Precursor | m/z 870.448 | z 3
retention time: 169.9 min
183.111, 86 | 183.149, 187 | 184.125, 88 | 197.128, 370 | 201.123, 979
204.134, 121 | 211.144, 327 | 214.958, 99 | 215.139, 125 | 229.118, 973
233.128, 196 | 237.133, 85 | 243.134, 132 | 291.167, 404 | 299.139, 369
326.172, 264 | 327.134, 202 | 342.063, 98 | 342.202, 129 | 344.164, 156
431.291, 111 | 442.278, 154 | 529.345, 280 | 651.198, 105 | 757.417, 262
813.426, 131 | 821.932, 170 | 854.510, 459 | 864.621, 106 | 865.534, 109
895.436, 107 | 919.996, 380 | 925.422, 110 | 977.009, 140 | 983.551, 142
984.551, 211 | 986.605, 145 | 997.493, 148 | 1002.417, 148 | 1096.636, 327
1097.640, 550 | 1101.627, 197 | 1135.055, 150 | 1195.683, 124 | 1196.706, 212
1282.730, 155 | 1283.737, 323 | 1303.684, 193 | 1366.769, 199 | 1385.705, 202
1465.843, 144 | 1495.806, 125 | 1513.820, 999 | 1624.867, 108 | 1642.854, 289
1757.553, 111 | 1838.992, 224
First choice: DLIEGENPVEPLSDDRLAELLSGK, 0.90
Modified residues: none; Molecular formula: C112H185N29O42; Monoisotopic mass: 2608.3232 Da; Protein: RNA polymerase sigma-54 factor (rpoN, Q8KD61); Location: 433-456; Organism: Chlorobaculum tepidum; Observed mass: 2608.322 Da; Stretches of unproven order: D1-L2, E4-E6, P8-V9, P11-L12, S13-D14, R16-L21, G23-K24
Marked peaks: 204.134 [y2], 291.167 [y3], 986.605 [y9], 1101.627 [y10], 1303.684 [y12], 1513.820 [y14], 757.417 [y14++], 1642.854 [y15], 821.932 [y15++], 1838.992 [y17], 919.996 [y17++], 977.009 [y18++], 229.118 [b2], 342.202 [b3], 1495.806 [y14-H2O], 1624.867 [y15-H2O], 813.426 [y15-NH3++], 201.123 [a2], 197.128 [int. PV], 215.139 [int. IE-CO], 243.134 [int. IE], 326.172 [int. PVE]
Probably mixed in: LPVM[Oxidation]SVLEPLDAVALR, 2+, precursor 869.99. Ions: 211.144 [b2], 529.345 [y5], 854.510 [y8], 983.551 [y9], 1096.636 [y10], 1282.730 [y12]

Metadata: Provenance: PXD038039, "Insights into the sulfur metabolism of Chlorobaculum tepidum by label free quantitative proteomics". The sample was prepared from Chlorobaculum tepidum TLS. Sample conditions: material: whole cell lysate; time: 40 hours post incubation. The digesting enzyme was trypsin. Fragmentation was carried out by HCD.